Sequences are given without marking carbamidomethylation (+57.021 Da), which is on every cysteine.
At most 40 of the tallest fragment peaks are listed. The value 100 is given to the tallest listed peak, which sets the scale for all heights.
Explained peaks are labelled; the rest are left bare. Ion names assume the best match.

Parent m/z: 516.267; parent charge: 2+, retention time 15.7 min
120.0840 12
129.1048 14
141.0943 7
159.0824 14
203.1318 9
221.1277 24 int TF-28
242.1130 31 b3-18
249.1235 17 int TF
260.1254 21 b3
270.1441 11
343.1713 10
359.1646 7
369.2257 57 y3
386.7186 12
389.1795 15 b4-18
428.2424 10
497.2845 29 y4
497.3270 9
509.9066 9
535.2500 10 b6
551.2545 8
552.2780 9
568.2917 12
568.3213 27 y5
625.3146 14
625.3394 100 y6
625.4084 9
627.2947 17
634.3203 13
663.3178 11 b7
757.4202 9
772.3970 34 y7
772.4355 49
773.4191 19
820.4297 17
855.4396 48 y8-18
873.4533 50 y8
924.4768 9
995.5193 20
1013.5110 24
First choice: ASTFGAQPPR (very strong, 99%)
Mods: none | Monoisotopic mass: 1030.5196 Da | Share of listed intensity explained: 57% | Taxon: Opisthorchis viverrini | Observed mass: 1030.519 Da

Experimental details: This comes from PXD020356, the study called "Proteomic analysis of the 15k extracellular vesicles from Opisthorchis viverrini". In terms of species, the sample is from Opisthorchis viverrini. The sample: material: extracellular vesicles pelleting at 15,000 g (microvesicles); extract: EV cargo (luminal) proteins. Digestion was done with trypsin. Instrument = TripleTOF 6600.